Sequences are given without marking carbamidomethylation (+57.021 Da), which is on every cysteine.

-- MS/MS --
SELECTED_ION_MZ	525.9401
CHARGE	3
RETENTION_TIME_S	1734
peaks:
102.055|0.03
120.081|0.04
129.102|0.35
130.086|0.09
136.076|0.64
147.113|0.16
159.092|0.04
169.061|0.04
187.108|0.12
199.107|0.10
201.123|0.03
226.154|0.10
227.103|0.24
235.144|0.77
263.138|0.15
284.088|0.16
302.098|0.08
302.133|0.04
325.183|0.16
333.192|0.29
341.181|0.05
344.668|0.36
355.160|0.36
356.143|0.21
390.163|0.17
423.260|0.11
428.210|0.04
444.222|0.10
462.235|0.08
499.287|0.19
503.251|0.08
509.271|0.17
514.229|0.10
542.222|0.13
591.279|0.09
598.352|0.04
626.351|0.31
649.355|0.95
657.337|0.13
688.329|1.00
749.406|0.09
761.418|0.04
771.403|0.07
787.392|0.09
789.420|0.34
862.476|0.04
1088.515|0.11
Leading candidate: YVPKDSVVPEEWK 99%
Modified residues: none
Monoisotopic mass: 1574.7981 Da
Precursor mass error: +0.3 ppm
Share of listed intensity explained: 69%
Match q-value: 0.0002
Protein match: Alveolin domain containing intermediate filament IMC1 (BN1205_024030, A0A0F7V263)
Protein's organism: Toxoplasma gondii
Measured neutral mass: 1574.798 Da
Order taken from the database: Y1-V2, P3-K4, D5-V7
Ions assigned:
y_5: 688.329
a_2: 235.144
Imm-Y: 136.076
y_5 2+: 344.668
y_1-H2O: 129.102
b_7: 789.420
PKDSVV internal: 626.351
y_2: 333.192
PE internal: 227.103
PEE internal: 356.143
y_1: 147.113
b_2: 263.138
PEEW internal: 542.222
y_11 2+: 657.337
SV internal: 187.108
y_9: 1088.515
PE-CO internal: 199.107
y_3-H2O: 444.222
PK internal: 226.154
y_1-NH3: 130.086
y_4: 591.279
y_6: 787.392
y_3: 462.235
b_7-H2O: 771.403
PKD internal: 341.181
DSV internal: 302.133
Imm-W: 159.092
a_7: 761.418
PKDS internal: 428.210
Imm-E: 102.055

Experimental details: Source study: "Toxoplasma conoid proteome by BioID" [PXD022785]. The sample was obtained from Toxoplasma gondii RH. Sample conditions: strain: RH Δku80 TATi; material: tachyzoites; treatment: biotin; dose: 150 µM; time: 24 h; medium: ED1 medium in human foreskin fibroblasts; extract: streptavidin pulldown. Proteolytic enzyme: trypsin. The instrument in this experiment was Q Exactive.